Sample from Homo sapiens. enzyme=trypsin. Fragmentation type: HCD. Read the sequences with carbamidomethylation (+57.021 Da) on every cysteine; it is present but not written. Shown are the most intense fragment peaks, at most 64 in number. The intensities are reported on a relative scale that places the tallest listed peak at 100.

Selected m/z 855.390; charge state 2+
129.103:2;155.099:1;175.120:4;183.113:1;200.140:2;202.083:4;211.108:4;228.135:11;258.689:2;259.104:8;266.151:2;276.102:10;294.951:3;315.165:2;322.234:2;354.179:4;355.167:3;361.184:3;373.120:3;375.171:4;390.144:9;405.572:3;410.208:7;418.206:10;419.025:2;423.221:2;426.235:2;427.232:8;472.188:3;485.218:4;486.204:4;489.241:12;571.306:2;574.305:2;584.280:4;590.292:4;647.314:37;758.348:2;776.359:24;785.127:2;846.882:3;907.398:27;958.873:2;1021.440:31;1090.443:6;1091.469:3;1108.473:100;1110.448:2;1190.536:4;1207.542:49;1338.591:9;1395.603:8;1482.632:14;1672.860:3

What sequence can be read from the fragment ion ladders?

Precursor m/z = 855.390, charge = 2+, neutral mass = 1708.765 Da.

Take water plus a proton (19.018) as the start and read the y series from the C-terminus:
y1 175.120: +156.102 = R
y? 361.184: +186.064 = a gap, perhaps W, or A + D, or E + G
y? 418.206: +57.022 = G
y? 489.241: +71.035 = A
y? 590.292: +101.051 = T
y? 647.314: +57.022 = G
y? 776.359: +129.045 = E
y? 907.398: +131.039 = M
y? 1021.440: +114.042 = N
y? 1108.473: +87.033 = S
y? 1207.542: +99.069 = V
y? 1338.591: +131.049 = M
y? 1395.603: +57.012 = G
y? 1482.632: +87.029 = S
From the final y ion to the full peptide (MH+): 227.14 = a gap, perhaps A + R, or L/I + N, or Q + V

The b series goes from the N-terminus, and its starting value is a proton (1.007):
b2 228.135: +227.128 = a gap, perhaps A + R, or L/I + N, or Q + V
b3 315.165: +87.030 = S

From these steps alone: [227.128 Da]SGMVSNMEGTAG[186.064 Da]R.

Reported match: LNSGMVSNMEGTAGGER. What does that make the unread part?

227.128 = LN (calculated 227.127)
186.064 = GE (calculated 186.064)
The peptide's calculated mass is 1708.751 Da.

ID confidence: 99%
Explained peaks: y1 175.120, y3 361.184, y4 418.206, y5 489.241, y6 590.292, y7 647.314, y8 776.359, y9 907.398, y10 1021.440, y11 1108.473, y12 1207.542, y13 1338.591, y14 1395.603, y15 1482.632, b2 228.135, b3 315.165, y8-H2O 758.348, b2-NH3 211.108, b4-H2O 354.179, b5-H2O 485.218, b5-NH3 486.204, a2 200.140, int. NS 202.083, int. NSG 259.104, int. SGM 276.102, int. SGMV 375.171, int. NSGM 390.144